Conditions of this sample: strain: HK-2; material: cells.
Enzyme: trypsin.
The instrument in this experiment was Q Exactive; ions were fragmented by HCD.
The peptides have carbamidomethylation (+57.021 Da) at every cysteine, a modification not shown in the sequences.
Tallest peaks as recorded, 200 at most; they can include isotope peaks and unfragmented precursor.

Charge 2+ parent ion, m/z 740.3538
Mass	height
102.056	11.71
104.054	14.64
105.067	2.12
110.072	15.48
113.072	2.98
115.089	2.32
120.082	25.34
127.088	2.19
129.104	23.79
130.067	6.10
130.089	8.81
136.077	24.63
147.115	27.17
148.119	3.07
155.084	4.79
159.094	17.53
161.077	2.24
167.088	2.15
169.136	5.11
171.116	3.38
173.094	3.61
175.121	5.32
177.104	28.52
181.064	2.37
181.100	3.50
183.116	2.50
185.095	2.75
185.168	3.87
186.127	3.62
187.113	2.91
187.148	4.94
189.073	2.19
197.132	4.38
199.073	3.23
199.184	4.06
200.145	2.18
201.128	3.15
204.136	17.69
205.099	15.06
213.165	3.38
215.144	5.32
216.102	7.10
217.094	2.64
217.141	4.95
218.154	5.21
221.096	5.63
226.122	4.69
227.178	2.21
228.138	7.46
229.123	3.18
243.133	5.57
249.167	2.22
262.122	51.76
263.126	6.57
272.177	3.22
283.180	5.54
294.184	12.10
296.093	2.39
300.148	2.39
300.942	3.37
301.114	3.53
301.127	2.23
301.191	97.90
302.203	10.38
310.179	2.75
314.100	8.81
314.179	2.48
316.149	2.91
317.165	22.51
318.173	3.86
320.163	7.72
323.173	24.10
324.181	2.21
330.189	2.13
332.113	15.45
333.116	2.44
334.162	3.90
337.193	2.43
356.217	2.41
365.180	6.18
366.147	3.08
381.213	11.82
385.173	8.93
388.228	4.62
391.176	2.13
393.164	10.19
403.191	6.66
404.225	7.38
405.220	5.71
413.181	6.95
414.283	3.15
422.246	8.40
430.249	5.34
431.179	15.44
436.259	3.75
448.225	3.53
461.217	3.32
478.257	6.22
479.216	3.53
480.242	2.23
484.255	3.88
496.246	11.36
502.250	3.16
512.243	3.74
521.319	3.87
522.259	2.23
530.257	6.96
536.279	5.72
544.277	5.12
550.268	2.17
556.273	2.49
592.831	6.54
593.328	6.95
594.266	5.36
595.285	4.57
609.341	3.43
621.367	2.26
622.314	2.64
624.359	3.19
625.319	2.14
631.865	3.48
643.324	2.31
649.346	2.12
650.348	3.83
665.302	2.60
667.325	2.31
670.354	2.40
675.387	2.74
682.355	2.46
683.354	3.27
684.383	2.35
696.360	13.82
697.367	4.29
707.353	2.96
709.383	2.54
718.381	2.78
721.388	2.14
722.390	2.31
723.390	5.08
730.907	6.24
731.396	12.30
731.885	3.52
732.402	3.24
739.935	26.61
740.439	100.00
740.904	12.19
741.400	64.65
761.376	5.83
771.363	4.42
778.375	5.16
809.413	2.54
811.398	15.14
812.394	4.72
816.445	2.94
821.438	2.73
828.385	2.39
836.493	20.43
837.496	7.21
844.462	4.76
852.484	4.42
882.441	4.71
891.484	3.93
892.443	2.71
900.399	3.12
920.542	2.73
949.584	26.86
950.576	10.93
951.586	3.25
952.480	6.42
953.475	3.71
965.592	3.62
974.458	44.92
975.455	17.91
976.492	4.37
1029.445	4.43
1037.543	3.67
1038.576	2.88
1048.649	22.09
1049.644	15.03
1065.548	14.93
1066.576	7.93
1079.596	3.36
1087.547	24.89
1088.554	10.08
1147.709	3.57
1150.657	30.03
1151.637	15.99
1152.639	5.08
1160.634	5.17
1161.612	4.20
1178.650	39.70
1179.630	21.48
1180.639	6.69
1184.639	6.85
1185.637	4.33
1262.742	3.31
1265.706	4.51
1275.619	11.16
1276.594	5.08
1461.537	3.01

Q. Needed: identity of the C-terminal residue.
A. Residue: lysine (K).

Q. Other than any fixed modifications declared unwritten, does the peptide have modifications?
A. The answer is no.

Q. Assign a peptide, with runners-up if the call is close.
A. GFGMIYDSLDYAK [0.99]

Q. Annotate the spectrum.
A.
- y1+, 147.12
- y2+, 218.15
- y3+, 381.21
- y4+, 496.25
- y5+, 609.34
- y6+, 696.36
- y7+, 811.40
- y8+, 974.46
- y9+, 1087.55
- y9++, 544.28
- y11+, 1275.62
- b2+, 205.10
- b3+, 262.12
- b4+, 393.16
- y1-H2O+, 129.10
- y1-NH3+, 130.09
- y2-NH3+, 201.13
- y4-NH3+, 479.22
- a2+, 177.10
- immonium M, 104.05
- immonium F, 120.08
- immonium Y, 136.08
- y1+ isotope, 148.12
- b3+ isotope, 263.13
- y6+ isotope, 697.37
- y8+ isotope, 975.46
- y9+ isotope, 1088.55

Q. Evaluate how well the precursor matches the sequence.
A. The error is +12.1 ppm, given a calculated m/z of 740.3449.

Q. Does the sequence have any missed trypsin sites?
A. It has none.

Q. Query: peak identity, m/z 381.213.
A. m/z 381.213 is assigned as y3+, that is, the last 3 residues (YAK), charge 1+.